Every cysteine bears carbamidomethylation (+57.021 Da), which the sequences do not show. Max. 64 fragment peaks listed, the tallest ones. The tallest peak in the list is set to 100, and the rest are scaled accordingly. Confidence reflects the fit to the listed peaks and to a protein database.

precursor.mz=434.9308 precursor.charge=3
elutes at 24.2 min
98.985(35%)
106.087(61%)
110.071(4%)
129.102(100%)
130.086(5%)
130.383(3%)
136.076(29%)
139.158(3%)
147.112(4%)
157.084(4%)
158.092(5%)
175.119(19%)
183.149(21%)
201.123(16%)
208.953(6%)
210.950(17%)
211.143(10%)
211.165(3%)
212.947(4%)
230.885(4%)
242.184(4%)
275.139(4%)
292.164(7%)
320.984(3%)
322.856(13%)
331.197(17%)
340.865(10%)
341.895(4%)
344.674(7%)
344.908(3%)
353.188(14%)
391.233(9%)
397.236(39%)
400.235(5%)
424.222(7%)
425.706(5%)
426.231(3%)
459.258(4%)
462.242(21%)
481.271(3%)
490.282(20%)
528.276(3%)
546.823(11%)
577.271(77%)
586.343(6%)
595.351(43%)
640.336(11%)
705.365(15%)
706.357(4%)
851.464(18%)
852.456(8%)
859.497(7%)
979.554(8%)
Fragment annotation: {"147.112": "y1 +K", "331.197": "y3 +PS", "851.464": "y7", "426.231": "y7^2", "979.554": "y8 +K", "490.282": "y8^2", "546.823": "y9^2 +L", "595.351": "y10^2 +P", "397.236": "y10^3", "211.143": "b2 +IP", "129.102": "y1-H2O", "130.086": "y1-NH3", "481.271": "y8-H2O^2", "586.343": "y10-H2O^2", "183.149": "a2", "136.076": "imm. Y"}
Possible peptides: {"IPLKYQTKPSK": "near certain"}
Modifications: none; Molecular formula: C61H103N15O16; Calculated mass: 1301.7707 Da; Mass error: -0.1 ppm; Explained intensity: 44%; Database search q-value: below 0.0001; Protein: Spore cortex-lytic enzyme (BATR1942_09345, A0ABM5LYN7); Protein's organism: Bacillus atrophaeus; Observed mass: 1301.771 Da; Residues whose order the peaks leave open: Y5-K8, P9-S10

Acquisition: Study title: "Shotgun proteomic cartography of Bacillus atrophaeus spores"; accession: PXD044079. The origin of the sample is Bacillus atrophaeus ATCC 9372. Conditions of this sample: strain: ATCC 9372; material: spores; extract: SDS-PAGE single band, trypsin digest. Digestion was done with trypsin. Note that the instrument was Q Exactive HF.